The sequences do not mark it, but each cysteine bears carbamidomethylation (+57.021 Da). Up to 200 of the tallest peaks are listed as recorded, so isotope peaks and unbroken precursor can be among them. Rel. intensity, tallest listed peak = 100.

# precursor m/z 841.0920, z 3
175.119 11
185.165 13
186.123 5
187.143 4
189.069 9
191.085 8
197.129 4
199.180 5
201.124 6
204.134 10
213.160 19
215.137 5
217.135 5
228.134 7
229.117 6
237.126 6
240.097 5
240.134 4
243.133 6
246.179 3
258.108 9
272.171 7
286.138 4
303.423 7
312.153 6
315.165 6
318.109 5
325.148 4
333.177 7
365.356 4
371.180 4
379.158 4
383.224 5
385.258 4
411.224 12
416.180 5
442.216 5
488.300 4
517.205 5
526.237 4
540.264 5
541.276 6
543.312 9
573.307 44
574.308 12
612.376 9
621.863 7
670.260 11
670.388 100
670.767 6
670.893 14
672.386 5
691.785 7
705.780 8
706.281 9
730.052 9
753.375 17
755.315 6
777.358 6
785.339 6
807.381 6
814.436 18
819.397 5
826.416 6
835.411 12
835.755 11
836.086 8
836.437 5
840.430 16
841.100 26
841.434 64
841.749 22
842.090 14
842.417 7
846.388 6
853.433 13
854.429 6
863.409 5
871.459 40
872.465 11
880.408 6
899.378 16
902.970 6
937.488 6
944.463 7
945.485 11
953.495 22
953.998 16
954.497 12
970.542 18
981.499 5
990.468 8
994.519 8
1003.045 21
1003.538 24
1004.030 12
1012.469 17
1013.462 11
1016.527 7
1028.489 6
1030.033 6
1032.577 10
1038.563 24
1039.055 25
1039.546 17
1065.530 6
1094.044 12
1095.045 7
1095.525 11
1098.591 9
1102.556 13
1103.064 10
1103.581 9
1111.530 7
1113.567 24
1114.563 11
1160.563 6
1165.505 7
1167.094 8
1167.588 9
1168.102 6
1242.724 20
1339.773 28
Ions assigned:
mz,ion
186.123,y2-H2O
189.069,b2
204.134,y2
315.165,y3-H2O
318.109,b3
333.177,y3
517.205,b5
543.312,y5
835.411,p-NH3^3
853.433,y15^2
902.970,y16^2
953.495,y17^2
953.998,y17^2 13C
954.497,y17^2 13C2
994.519,y18-NH3^2
1003.045,y18^2
1003.538,y18^2 13C
1030.033,y19-NH3^2
1038.563,y19^2
1039.055,y19^2 13C
1111.530,b11-NH3
1167.094,y21^2
1167.588,y21^2 13C
Suggested sequence: GMEQAVTVAIQNLQEISKPIEGK with a calcium ion in place of two protons (+37.947 Da) (unlocalised) (40%)
Measured neutral mass: 2520.254 Da

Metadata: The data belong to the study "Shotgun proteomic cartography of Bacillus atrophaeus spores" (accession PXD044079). The sample material stems from Bacillus atrophaeus ATCC 9372. Recorded for this sample: strain: ATCC 9372; material: spores; extract: SDS-PAGE single band, trypsin digest. The peptides come from proteins digested with trypsin. Measurements were performed with Q Exactive HF as the instrument.